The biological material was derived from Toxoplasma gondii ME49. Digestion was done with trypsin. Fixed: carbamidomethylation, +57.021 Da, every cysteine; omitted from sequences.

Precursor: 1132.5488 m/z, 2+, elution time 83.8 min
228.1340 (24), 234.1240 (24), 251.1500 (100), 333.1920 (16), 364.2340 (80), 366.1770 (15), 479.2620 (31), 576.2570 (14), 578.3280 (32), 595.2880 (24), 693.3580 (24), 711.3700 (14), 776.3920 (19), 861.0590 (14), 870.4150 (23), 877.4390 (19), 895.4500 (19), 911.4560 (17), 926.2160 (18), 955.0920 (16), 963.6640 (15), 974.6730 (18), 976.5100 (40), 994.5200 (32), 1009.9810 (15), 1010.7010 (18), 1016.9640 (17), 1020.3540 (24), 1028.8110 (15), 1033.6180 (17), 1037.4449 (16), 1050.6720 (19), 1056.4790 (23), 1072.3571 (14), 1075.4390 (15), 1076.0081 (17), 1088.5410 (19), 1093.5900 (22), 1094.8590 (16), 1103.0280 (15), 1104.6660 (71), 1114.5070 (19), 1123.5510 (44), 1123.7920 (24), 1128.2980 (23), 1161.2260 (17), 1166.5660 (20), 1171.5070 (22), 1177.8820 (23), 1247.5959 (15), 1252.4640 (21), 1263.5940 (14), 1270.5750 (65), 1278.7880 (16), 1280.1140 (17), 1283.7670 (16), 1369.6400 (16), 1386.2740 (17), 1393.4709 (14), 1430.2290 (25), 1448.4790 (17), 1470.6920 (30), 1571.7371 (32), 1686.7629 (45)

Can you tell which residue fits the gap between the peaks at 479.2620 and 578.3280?
Gap 99.0660: valine (V), residue mass 99.0684.

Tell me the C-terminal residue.
Lysine (K).

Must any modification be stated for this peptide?
No, nothing to report.

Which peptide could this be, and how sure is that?
1) LHIDVDTTVVDADFQDFWK: 0.99

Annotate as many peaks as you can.
333.1920 y2, 595.2880 y4, 870.4150 y6, 1056.4790 y8, 1171.5070 y9, 1270.5750 y10, 1369.6400 y11, 1470.6920 y12, 1571.7371 y13, 1686.7629 y14, 1076.0081 y18++, 251.1500 b2, 364.2340 b3, 479.2620 b4, 578.3280 b5, 693.3580 b6, 895.4500 b8, 994.5200 b9, 1093.5900 b10, 776.3920 b7-H2O, 877.4390 b8-H2O, 976.5100 b9-H2O, 1123.5510 prec-H2O++, 366.1770 int(HID)